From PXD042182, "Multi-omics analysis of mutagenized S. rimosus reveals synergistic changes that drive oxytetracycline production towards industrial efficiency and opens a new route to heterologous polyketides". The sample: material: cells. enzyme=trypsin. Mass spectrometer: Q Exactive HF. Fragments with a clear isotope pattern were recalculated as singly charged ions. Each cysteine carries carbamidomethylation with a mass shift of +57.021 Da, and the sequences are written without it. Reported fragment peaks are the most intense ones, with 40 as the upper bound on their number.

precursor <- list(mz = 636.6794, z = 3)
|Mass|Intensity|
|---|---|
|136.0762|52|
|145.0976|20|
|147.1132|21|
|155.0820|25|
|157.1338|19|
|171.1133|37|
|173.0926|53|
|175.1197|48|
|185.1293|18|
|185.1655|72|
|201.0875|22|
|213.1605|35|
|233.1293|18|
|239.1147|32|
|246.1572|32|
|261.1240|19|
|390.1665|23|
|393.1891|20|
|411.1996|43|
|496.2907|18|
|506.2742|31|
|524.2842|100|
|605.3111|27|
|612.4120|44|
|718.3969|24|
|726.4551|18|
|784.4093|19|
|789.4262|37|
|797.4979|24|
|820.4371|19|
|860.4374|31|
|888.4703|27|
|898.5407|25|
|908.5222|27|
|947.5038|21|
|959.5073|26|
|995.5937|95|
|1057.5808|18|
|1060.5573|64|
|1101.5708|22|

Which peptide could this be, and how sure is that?
THTAIPYEPTANPALLAK
Assignment confidence: 0.99
Other possibilities: -

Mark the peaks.
524.2842 = b5, 995.5937 = y10, 136.0762 = immonium Y, 612.4120 = y6, 411.1996 = b4, 239.1147 = b2, 506.2742 = b5-H2O, 898.5407 = y9, 797.4979 = y8, 390.1665 = int. PYE, 147.1132 = y1, 393.1891 = b4-H2O, 784.4093 = b7, 726.4551 = y7, 496.2907 = a5

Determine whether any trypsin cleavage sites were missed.
There are none.

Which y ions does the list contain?
y1, y6, y7, y8, y9 and y10.

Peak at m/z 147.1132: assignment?
m/z 147.1132 is assigned as y1, that is, the last residue (K), charge 1+.